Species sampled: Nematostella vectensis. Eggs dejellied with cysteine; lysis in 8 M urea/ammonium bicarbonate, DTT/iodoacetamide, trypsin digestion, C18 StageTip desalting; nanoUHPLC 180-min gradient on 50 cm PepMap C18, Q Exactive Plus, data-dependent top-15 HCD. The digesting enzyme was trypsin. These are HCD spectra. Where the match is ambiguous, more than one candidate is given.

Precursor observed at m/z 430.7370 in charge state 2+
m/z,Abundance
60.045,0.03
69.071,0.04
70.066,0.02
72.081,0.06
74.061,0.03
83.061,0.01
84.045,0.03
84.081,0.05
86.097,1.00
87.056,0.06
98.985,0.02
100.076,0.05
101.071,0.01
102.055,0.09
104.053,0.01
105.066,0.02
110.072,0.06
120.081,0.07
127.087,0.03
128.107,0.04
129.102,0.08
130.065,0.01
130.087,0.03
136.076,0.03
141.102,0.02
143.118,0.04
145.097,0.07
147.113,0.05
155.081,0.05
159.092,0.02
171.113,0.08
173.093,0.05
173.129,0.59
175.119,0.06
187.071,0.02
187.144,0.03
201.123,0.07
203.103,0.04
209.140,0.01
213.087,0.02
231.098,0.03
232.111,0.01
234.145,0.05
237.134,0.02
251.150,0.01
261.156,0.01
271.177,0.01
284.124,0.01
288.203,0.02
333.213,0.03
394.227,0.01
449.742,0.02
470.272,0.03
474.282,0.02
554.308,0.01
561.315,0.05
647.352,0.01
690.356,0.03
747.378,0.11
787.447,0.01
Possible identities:
1. IGESWIR - 99%
Monoisotopic mass: 859.4552 Da
Mass error: +4.9 ppm
Matched intensity: 44%
Bond coverage: 6 of 6
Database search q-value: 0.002
Neutral mass: 859.459 Da
Order not shown by the fragments: none
Peaks accounted for:
- 60.045: imm S
- 84.045: imm E-H2O
- 86.097: imm L/I
- 102.055: imm E
- 143.118: a2
- 159.092: imm W
- 171.113: b2
- 175.119: y1
- 271.177: y2-NH3
- 288.203: y2
- 474.282: y3
- 561.315: y4
- 690.356: y5
- 747.378: y6